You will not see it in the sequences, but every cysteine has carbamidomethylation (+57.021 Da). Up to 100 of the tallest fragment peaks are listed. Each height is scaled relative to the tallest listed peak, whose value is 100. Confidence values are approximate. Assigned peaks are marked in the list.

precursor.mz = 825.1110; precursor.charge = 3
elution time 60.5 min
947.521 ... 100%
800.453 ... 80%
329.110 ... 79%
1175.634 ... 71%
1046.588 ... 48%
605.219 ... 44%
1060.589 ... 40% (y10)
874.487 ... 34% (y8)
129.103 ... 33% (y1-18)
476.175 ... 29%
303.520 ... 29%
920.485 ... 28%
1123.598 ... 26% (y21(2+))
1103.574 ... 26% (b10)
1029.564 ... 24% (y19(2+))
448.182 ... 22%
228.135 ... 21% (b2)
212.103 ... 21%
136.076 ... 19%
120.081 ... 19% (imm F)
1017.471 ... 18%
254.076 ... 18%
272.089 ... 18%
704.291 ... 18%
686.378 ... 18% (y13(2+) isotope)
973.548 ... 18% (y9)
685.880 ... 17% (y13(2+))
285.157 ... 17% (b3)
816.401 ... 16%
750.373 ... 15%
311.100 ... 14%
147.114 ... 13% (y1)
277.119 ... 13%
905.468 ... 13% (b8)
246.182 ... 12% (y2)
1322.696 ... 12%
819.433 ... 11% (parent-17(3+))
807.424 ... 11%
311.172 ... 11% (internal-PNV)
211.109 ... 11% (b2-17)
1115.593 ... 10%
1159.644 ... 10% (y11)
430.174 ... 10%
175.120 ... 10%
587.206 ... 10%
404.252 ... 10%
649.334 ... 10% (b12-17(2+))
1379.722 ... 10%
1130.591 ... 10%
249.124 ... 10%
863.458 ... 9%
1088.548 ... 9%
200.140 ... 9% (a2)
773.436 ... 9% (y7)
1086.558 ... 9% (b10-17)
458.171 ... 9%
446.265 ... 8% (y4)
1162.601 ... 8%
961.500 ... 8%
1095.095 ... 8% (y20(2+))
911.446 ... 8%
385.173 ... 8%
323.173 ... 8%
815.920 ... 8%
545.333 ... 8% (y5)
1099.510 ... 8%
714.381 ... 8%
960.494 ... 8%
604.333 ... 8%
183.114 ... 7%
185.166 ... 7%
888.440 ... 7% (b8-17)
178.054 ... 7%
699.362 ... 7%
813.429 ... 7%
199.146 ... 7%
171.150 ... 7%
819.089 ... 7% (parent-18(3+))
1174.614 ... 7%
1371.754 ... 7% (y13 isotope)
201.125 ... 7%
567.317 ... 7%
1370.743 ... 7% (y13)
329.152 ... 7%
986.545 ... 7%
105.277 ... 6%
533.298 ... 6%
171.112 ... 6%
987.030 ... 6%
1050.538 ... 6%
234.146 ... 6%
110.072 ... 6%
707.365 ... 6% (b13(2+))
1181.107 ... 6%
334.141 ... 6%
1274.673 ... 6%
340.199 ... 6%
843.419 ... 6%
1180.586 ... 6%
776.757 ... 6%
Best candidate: LNGMSFRVPTPNVSVTDLVAEVK - confident, 99%
PTMs: none
Elemental formula: C109H181N29O34S
Precursor error: +2.6 ppm
Intensity explained: 30%
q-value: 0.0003
From protein: Glyceraldehyde-3-phosphate dehydrogenase (gap, A0ABT6TRD7)
Precursor neutral mass: 2472.311 Da

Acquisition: Biological source: Cohnella sp. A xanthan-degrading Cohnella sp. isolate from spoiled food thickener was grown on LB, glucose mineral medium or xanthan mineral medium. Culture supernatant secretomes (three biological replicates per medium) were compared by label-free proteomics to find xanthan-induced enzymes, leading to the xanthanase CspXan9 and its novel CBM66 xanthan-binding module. Recorded for this sample: strain: 56 VKM B-36720; genome: JAZDQE000000000; material: culture supernatant (secretome); extract: in-gel tryptic digest. Protease: trypsin. Mass spectrometer Q Exactive HF, fragmentation HCD.